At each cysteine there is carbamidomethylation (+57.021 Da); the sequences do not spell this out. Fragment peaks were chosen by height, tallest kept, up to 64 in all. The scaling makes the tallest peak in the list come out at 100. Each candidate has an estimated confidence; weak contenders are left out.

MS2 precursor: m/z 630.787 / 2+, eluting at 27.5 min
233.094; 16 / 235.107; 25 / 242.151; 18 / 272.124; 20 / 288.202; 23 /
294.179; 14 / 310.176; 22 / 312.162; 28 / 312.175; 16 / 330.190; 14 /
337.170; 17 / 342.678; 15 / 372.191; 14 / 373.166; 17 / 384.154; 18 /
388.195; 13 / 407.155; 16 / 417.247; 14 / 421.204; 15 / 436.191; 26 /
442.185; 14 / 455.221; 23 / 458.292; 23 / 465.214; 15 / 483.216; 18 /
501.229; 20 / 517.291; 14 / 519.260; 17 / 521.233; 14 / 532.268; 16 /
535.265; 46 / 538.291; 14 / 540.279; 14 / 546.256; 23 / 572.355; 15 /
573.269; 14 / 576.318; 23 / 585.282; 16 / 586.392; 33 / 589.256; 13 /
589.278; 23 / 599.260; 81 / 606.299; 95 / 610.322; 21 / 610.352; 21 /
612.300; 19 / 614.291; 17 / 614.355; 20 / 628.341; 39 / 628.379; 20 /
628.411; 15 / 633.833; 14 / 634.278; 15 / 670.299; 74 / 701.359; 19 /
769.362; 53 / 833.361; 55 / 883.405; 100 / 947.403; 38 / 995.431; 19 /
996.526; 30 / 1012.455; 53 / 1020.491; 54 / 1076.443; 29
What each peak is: 883.405 y7-CH4SO, 606.299 y5-CH4SO, 599.260 y4, 670.299 y5, 833.361 y6, 769.362 y6-CH4SO, 535.265 y4-CH4SO, 947.403 y7, 1076.443 y8, 573.269 b5-H2O
Assignment: ALENYAYNM[Oxidation]R (99%)
Modifications: oxidation on M9
Chemical formula: C54H81N15O18S
Monoisotopic mass: 1259.5605 Da
Intensity explained: 35%
Bond coverage: 5 of 9
Neutral mass: 1259.559 Da
Peptide ends: one end was not made by the enzyme

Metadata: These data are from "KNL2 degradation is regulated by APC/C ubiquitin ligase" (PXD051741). The sample material stems from Arabidopsis thaliana. Sample conditions: extract: IgG bead affinity purification, in-gel tryptic digest. Proteins were digested with trypsin. Acquisition instrument: maXis.